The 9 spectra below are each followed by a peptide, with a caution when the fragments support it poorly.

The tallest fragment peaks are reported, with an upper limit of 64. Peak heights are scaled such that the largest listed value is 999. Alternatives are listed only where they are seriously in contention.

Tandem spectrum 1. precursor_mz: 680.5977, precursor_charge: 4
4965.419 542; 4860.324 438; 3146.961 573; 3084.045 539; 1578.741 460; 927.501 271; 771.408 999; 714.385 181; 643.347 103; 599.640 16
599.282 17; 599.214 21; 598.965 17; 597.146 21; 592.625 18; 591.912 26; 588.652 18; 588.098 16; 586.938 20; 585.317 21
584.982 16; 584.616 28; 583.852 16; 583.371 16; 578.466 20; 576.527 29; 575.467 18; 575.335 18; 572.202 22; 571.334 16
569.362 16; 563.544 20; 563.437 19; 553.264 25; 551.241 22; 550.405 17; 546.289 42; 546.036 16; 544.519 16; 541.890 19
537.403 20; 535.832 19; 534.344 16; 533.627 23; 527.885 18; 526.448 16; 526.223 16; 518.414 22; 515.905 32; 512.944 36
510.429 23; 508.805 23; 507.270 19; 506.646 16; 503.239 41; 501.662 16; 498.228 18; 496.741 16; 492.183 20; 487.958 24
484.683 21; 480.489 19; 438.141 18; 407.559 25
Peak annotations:
643.347	y5
714.385	y6
771.408	y7
927.501	y9
1578.741	b15
First choice: KDDGMSKPMM(ox)ITGAVITGVGAYAVYK [very weak, 15%]; or KDDGMSKPM(ox)MITGAVITGVGAYAVYK [very weak, 15%]; or KDDGM(ox)SKPMMITGAVITGVGAYAVYK [very weak, 15%]; or KDDGM(ox)SKPMMLTGAVLTGVGAYAVYK [very weak, 10%]

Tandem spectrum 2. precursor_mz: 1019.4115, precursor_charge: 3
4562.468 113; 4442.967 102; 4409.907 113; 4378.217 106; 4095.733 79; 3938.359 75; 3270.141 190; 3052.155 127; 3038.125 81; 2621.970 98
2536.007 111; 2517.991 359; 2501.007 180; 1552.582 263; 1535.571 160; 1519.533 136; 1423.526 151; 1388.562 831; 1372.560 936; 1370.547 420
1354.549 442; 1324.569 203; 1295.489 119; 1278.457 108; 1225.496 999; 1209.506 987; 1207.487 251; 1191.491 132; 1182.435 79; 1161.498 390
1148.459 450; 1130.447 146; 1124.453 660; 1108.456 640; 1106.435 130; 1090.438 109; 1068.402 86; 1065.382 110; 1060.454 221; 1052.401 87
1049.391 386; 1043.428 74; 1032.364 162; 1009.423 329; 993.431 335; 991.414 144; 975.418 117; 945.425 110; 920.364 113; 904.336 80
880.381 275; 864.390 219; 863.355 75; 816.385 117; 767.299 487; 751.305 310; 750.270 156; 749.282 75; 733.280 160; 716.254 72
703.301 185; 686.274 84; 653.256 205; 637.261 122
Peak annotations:
653.256	y5
767.299	y6
880.381	y7
1009.423	y8
1124.453	y9
1225.496	y10
1388.562	y11
733.280	b6
1068.402	b9
1182.435	b10
703.301	y6-CH4SO
749.282	y6-H2O
750.270	y6-NH3
816.385	y7-CH4SO
863.355	y7-NH3
945.425	y8-CH4SO
991.414	y8-H2O
1060.454	y9-CH4SO
1106.435	y9-H2O
1161.498	y10-CH4SO
1207.487	y10-H2O
1324.569	y11-CH4SO
1370.547	y11-H2O
686.274	y11-NH3^2+
716.254	b6-NH3
904.336	b8-NH3
First choice: MMNQPMSTM(ox)NEEEVYTDEINSEDM(ox)R [strong, 85%]
Error: +8.7 ppm
Share of listed intensity explained: 44%
Backbone bonds with an ion: 10 of 24
Protein: Exosporium cysteine rich protein (CdeC, Q18AS2)

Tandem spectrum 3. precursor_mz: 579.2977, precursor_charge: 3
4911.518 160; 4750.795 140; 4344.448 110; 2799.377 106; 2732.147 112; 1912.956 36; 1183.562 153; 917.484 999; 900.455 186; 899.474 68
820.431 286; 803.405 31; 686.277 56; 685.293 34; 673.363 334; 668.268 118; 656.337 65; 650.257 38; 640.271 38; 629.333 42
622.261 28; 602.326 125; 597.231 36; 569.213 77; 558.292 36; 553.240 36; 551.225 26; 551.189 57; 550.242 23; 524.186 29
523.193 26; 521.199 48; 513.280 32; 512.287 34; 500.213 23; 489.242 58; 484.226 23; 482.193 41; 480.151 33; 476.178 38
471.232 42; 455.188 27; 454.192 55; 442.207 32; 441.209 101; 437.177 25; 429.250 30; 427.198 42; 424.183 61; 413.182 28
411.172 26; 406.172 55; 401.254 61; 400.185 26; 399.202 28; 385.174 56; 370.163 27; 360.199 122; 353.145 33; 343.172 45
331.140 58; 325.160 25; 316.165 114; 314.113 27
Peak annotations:
360.199	y3
489.242	y4
602.326	y5
673.363	y6
820.431	y7
917.484	y8
343.172	y3-NH3
471.232	y4-H2O
656.337	y6-NH3
803.405	y7-NH3
899.474	y8-H2O
900.455	y8-NH3
331.140	b3-H2O
316.165	int PFA
429.250	int PFAI
558.292	int PFAIE
629.333	int PFAIEA
First choice: NFSVSNAVPFAIEANR [strong, 90%]
Error: +1.3 ppm
Share of listed intensity explained: 52%
Backbone bonds with an ion: 6 of 15
Protein: Exosporium cysteine rich protein (CdeC, Q18AS2)

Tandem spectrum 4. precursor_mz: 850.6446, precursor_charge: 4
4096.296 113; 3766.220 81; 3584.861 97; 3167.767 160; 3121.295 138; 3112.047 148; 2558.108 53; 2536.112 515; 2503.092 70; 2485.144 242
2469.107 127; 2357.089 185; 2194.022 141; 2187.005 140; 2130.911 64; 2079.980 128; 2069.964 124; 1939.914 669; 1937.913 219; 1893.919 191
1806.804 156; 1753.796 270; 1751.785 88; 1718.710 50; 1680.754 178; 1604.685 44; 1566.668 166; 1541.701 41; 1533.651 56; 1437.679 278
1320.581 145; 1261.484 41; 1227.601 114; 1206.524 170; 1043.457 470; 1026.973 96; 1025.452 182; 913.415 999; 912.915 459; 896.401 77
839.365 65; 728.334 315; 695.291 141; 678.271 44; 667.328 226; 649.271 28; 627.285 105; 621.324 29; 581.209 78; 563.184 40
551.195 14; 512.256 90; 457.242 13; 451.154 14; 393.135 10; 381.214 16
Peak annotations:
381.214	y3
512.256	y4
627.285	y5
728.334	y6
1043.457	y8
1206.524	y9
667.328	b6
1437.679	b13
1893.919	b18
2079.980	b20
2194.022	b21
2357.089	b22
896.401	y7-H2O
1025.452	y8-H2O
2469.107	b23-NH3
First choice: LLHDGMPSTEENLKDAAAGENYEWTDMYAK [strong, 90%]
Error: +12.4 ppm
Share of listed intensity explained: 30%
Backbone bonds with an ion: 10 of 29
Protein: Rubrerythrin (rbr, Q18A24)

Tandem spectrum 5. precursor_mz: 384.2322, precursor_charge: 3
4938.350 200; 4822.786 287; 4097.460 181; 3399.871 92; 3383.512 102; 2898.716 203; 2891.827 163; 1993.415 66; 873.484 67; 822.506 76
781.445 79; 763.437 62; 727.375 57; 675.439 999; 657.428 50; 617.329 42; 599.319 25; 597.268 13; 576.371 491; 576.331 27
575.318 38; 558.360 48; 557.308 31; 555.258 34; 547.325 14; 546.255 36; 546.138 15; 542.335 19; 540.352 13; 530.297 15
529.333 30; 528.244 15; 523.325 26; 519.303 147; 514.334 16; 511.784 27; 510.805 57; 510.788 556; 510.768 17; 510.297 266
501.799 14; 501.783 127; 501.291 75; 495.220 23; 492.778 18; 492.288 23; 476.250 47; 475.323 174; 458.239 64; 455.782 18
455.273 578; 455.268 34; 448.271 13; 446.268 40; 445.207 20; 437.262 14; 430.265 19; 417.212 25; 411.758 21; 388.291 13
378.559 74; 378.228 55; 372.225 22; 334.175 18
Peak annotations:
388.291	y3
475.323	y4
576.371	y5
675.439	y6
822.506	y7
411.758	y7^2+
455.273	y8^2+
519.303	y9^2+
476.250	b4
575.318	b5
558.360	y5-H2O
657.428	y6-H2O
446.268	y8-H2O^2+
510.297	y9-H2O^2+
510.788	y9-NH3^2+
458.239	b4-H2O
557.308	b5-H2O
547.325	a5
378.228	prec-H2O^3+
378.559	prec-NH3^3+
334.175	int SFV
430.265	int TSLK
First choice: IQSFVTSLKK [very strong, 99%]
Error: -0.9 ppm
Share of listed intensity explained: 61%
Backbone bonds with an ion: 7 of 9
Protein: Lipoprotein (CD630_14860, Q18C05)

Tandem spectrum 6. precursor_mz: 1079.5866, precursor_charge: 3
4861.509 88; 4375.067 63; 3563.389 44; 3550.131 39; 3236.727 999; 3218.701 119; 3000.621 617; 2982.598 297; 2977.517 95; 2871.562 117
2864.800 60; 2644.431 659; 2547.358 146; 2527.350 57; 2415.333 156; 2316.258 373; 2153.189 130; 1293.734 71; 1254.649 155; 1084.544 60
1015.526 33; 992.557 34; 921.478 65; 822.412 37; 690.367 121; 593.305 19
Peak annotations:
690.367	y6
1015.526	y9
2153.189	y20
2316.258	y21
2415.333	y22
2644.431	y24
2871.562	y26
3000.621	y27
593.305	b5
822.412	b7
921.478	b8
1084.544	b9
1254.649	b11
2547.358	b23
2977.517	b27
2982.598	y27-H2O
3236.727	prec
First choice: HVENITQVYGLPAVVAINRFPLDTEAELK [strong, 90%]
Error: +4.3 ppm
Share of listed intensity explained: 88%
Backbone bonds with an ion: 10 of 28
Protein: Formate--tetrahydrofolate ligase (fhs, Q189R2)

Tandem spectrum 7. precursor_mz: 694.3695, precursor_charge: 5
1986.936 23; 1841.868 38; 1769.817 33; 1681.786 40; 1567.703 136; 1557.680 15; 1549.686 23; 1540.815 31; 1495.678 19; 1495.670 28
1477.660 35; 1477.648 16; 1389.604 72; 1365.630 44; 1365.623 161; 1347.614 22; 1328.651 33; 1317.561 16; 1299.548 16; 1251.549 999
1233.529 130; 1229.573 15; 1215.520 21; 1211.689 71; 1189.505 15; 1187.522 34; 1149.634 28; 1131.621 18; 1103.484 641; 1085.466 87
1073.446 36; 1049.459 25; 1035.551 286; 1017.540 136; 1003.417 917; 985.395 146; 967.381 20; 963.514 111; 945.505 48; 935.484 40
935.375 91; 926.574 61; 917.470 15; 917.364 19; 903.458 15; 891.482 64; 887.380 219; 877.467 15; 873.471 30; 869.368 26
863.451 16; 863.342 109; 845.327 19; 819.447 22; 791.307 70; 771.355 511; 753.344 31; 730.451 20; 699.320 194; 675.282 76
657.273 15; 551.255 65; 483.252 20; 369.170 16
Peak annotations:
730.451	y6
926.574	y8
1211.689	y11
1328.651	b12
1540.815	b14
First choice: IVDALQTSDRDNIVTPANWFPGMPVILPYPK [weak, 60%]

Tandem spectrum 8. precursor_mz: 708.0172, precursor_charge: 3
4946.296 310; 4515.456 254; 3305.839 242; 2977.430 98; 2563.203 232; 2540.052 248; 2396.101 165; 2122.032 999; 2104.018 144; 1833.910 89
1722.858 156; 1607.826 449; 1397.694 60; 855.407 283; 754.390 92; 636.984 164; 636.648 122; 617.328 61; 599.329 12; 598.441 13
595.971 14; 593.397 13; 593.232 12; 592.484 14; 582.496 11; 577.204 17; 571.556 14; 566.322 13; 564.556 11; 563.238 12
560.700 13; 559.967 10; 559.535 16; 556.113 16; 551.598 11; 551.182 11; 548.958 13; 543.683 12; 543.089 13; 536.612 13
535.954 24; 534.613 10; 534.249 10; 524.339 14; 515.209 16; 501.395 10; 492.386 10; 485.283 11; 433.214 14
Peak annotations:
617.328	y5
754.390	y6
1397.694	y11
1607.826	y13
1722.858	y14
636.648	y16^3+
515.209	b5
433.214	y7-H2O^2+
2122.032	prec
636.984	y16^3+ isotope
First choice: VDGQDPIKAWEEHNENLK [strong, 90%]
Error: +8.0 ppm
Share of listed intensity explained: 47%
Backbone bonds with an ion: 6 of 17
Protein: Aminopeptidase (CD630_35950, Q181J7)

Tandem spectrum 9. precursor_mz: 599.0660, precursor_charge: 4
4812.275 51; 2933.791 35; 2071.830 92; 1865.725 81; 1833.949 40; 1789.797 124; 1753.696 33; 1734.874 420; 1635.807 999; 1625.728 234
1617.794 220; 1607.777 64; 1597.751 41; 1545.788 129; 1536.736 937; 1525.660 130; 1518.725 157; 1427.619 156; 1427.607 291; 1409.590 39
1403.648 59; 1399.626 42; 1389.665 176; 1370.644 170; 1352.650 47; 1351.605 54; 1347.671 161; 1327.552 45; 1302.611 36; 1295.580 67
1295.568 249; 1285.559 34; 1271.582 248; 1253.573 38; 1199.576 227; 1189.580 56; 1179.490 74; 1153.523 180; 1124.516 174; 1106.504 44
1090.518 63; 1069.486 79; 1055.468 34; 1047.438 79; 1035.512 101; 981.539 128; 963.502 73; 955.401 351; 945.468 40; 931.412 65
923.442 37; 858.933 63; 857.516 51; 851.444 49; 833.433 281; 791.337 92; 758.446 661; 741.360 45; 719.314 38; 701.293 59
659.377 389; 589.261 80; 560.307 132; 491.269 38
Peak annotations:
560.307	y5
659.377	y6
758.446	y7
857.516	y8
1389.665	b13
1536.736	b14
1635.807	b15
1734.874	b16
1833.949	b17
1518.725	b14-H2O
1617.794	b15-H2O
858.933	b16-H2O^2+
First choice: HKPTFTPHVDGGDFVVVVNAEK [weak, 60%]

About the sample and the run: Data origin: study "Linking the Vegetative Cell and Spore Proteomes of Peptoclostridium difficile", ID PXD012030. The biological source of the sample is Clostridioides difficile 630. The study compares the proteomes of Peptoclostridium difficile vegetative cells and spores. 15N-labelled vegetative cells are mixed with unlabelled spores for relative quantification of proteins shared or specific to each cell form. The sample: strain: 630; method: 15N metabolic labelling; ZIC-HILIC fractionation; nanoLC FT-ICR MS/MS. The peptides result from digestion with trypsin.